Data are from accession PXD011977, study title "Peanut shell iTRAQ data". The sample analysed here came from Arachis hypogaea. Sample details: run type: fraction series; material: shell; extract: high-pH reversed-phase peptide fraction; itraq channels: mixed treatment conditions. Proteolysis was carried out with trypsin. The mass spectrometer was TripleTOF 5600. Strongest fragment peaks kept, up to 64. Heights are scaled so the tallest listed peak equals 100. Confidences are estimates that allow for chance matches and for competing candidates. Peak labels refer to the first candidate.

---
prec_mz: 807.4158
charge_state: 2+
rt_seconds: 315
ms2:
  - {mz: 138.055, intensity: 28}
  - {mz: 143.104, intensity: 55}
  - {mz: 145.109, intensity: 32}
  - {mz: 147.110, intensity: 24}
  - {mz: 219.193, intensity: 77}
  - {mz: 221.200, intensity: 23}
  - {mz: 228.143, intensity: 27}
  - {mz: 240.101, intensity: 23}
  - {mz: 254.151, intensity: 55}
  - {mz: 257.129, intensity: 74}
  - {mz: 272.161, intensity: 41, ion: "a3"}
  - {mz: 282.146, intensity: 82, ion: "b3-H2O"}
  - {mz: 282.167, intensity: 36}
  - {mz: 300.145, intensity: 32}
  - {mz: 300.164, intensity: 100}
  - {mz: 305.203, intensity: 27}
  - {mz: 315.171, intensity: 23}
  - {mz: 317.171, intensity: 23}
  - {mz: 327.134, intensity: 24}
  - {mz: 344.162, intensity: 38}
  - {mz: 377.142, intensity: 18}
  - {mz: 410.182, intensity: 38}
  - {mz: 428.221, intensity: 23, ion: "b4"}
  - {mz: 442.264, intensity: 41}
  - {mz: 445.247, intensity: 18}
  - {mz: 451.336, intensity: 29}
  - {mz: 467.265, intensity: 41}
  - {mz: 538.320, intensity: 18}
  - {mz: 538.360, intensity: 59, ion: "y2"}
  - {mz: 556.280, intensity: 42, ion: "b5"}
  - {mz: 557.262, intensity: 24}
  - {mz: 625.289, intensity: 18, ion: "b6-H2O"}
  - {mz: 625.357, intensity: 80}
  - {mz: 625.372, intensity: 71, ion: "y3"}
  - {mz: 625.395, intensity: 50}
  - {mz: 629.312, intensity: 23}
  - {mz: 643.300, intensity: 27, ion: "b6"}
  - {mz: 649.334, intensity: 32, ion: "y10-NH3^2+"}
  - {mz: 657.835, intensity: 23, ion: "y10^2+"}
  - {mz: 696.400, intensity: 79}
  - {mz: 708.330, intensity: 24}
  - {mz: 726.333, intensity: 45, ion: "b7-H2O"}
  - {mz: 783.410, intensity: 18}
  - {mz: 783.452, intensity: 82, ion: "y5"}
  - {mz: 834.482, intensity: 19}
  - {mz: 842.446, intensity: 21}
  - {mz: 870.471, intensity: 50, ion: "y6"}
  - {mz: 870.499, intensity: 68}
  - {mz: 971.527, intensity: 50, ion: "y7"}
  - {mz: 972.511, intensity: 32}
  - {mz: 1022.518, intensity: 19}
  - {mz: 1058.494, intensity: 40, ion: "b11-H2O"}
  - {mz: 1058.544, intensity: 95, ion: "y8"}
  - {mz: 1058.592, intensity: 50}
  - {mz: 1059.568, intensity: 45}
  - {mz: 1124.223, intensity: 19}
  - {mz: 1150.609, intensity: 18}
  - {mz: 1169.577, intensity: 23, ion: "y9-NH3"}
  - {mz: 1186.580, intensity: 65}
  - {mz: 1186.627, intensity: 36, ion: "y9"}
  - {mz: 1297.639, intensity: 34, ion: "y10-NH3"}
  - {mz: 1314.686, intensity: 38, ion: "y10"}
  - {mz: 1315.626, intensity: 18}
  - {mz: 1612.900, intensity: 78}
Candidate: [Acetyl]-ASVQQSTSSASSK[iTRAQ8plex] (firm)
Calculated monoisotopic mass: 1612.8211 Da
Precursor mass error: -2.5 ppm
Matched intensity: 35%
Bonds covered: 8 of 12
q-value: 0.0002
From protein: Ubiquitin carboxyl-terminal hydrolase (Ahy_Scaffold1g107082, A0A444WUD8)
Position in protein: 2-14
Protein's organism: Arachis hypogaea
Measured neutral mass: 1612.817 Da
Order taken from the database: A1-V3, S9-A10, S12-K13